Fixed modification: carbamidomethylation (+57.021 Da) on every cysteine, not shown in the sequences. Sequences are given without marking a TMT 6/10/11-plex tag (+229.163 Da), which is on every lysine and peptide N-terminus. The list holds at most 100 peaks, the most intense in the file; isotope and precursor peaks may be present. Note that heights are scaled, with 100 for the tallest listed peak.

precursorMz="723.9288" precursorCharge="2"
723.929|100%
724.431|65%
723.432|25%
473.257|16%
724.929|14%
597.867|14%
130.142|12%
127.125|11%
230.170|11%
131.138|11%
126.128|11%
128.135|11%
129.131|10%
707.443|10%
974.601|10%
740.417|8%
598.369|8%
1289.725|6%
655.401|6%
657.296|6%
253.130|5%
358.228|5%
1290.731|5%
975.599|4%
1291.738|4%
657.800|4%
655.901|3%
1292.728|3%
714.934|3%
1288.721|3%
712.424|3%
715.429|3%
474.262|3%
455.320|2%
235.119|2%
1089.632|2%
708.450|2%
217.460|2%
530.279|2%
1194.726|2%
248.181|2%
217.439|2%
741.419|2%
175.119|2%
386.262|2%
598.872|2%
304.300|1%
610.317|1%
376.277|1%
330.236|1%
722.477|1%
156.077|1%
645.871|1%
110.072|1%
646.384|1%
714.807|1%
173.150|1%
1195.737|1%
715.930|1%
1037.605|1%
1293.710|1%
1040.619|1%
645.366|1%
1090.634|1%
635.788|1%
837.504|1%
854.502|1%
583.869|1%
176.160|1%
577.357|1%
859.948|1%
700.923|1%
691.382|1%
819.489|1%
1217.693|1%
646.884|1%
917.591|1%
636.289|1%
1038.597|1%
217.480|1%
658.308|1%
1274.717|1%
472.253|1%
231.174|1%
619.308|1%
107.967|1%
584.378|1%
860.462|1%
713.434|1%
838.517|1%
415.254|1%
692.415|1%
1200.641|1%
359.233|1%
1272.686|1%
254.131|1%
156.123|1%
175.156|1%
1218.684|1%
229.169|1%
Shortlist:
- QDGPLPKPH (98%)
Mods: only the fixed ones
Elemental formula: C60[13C]8H109N15[15N]2O17
Theoretical neutral mass: 1445.8396 Da
Bond coverage: 6 of 8
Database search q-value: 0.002
Protein: Vesicle-associated membrane protein-associated protein A (Vapa, Q9Z270)
Taxon: Rattus norvegicus
Observed mass: 1445.843 Da
Stretches of unproven order: P4-L5, P6-K7
Annotation:
- 110.072: imm(H)
- 126.128: reporter ion
- 127.125: reporter ion
- 128.135: reporter ion
- 129.131: reporter ion
- 130.142: reporter ion
- 131.138: reporter ion
- 156.077: y1
- 230.170: intact tag
- 231.174: intact tag iso1
- 235.119: y2-H2O
- 253.130: y2
- 254.131: y2 iso1
- 330.236: a1
- 358.228: b1
- 359.233: b1 iso1
- 455.320: int PK
- 473.257: b2
- 474.262: b2 iso1
- 530.279: b3
- 597.867: b7 2+
- 598.369: b7 2+ iso1
- 598.872: b7 2+ iso2
- 707.443: y4
- 708.450: y4 iso1
- 712.424: a5
- 723.929: p 2+
- 724.431: p 2+ iso1
- 724.929: p 2+ iso2
- 740.417: b5
- 741.419: b5 iso1
- 974.601: y7
- 975.599: y7 iso1
- 1089.632: y8
- 1090.634: y8 iso1
- 1194.726: b7
- 1195.737: b7 iso1

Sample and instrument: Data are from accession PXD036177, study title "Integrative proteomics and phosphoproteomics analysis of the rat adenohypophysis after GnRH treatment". Sample: Rattus norvegicus. The sample: material: adenohypophysis; multiplexed conditions: negative control and GnRH (gonadorelin) treated. The digestion used trypsin. Acquired on Q Exactive HF with HCD.